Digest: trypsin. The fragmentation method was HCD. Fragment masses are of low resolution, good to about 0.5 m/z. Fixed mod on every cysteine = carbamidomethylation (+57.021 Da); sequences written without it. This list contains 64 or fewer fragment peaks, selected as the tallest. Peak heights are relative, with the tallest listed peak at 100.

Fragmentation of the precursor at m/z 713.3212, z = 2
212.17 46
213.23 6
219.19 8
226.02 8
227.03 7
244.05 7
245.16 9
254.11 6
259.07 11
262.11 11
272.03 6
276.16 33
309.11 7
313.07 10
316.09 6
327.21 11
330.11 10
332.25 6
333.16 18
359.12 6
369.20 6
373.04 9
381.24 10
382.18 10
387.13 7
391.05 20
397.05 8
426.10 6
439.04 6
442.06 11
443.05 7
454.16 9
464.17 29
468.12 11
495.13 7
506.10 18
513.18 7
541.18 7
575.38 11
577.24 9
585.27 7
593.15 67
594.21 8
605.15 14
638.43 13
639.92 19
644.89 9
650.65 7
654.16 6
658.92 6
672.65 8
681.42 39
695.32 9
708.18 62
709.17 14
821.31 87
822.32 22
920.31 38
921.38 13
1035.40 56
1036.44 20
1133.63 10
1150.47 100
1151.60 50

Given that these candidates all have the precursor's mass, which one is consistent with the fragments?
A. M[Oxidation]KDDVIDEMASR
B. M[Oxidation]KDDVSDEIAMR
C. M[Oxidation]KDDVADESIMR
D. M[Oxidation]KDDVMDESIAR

A: M[Oxidation]KDDVIDEMASR. Looking at matched b and y ions, we get 15 for A, 10 for B, 10 for C and 12 for D.

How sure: 0.99
Assignments: y2 262.11, y3 333.16, y4 464.17, y5 593.15, y6 708.18, y7 821.31, y8 920.31, y9 1035.40, y10 1150.47, y11²⁺ 639.92, b2 276.16, b3 391.05, b4 506.10, b5 605.15, y2-H2O 244.05, y3-NH3 316.09, b2-NH3 259.07, b3-H2O 373.04, a5 577.24, y5 iso1 594.21, y6 iso1 709.17, y7 iso1 822.32, y8 iso1 921.38, y9 iso1 1036.44, y10 iso1 1151.60